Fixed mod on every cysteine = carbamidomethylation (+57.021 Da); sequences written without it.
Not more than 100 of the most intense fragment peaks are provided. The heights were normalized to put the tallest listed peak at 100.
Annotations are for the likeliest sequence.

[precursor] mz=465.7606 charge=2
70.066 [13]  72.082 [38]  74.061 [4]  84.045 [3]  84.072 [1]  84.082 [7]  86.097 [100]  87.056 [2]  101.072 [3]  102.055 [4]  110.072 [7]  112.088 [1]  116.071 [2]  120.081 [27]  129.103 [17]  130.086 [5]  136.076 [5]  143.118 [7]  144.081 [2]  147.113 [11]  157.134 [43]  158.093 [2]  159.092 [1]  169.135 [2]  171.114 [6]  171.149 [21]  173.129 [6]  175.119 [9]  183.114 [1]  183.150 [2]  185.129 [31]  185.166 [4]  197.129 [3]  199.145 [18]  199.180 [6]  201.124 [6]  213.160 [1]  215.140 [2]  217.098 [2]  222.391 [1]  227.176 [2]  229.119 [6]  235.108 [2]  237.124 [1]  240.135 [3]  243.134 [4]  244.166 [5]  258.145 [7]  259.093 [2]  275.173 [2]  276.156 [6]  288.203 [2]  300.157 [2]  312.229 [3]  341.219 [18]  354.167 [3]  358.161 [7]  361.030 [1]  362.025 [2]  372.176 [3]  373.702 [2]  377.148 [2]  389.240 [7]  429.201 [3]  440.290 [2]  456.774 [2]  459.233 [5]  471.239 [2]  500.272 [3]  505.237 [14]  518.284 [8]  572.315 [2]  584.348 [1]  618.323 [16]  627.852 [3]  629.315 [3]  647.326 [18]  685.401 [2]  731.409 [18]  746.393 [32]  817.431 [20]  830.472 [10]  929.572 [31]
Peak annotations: immonium L/I at 86.097, a2 at 157.134, immonium V at 72.082, y6 at 746.393, b2 at 185.129, y7 at 817.431, y5 at 647.326, y1-H2O at 129.103, y1 at 147.113, y4 at 518.284, internal VEE at 358.161, immonium K-NH3 at 84.082, y3 at 389.240, y2-H2O at 258.145, internal AV-CO at 143.118, y2 at 276.156, internal VE at 229.119, internal VE-CO at 201.124, internal AV at 171.114, y1-NH3 at 130.086, immonium E at 102.055, internal EL at 243.134, immonium E-H2O at 84.045, y4-H2O at 500.272, internal AVEE at 429.201, internal EEL at 372.176, internal EEL-H2O at 354.167, y5-H2O at 629.315, internal EE at 259.093, internal EL-CO at 215.140, y6++ at 373.702, internal AVE at 300.157
Plausible peptides:
1. LAVEELEK | 99%
Molecular formula: C41H71N9O15
Theoretical neutral mass: 929.5070 Da
Error: -0.3 ppm
Matched intensity: 58%
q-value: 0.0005
Protein match: Uncharacterized protein (SMACR_05423, A0A8S8ZIX9)
Taxon: Sordaria macrospora

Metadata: The sample is from Sordaria macrospora. Experimental condition: material: mycelium; medium: Sordaria Westergaard's medium with 50 nM biotin and 40 mg/L arginine; time: 4 days growth; treatment: biotin boost 10 µM, 30 min; extract: biotin affinity purification (Strep-Tactin). Enzyme used for proteolysis: trypsin. Which instrument? Q Exactive HF. Multiply charged fragments may be listed at their singly charged m/z, since the data were charge-deconvoluted.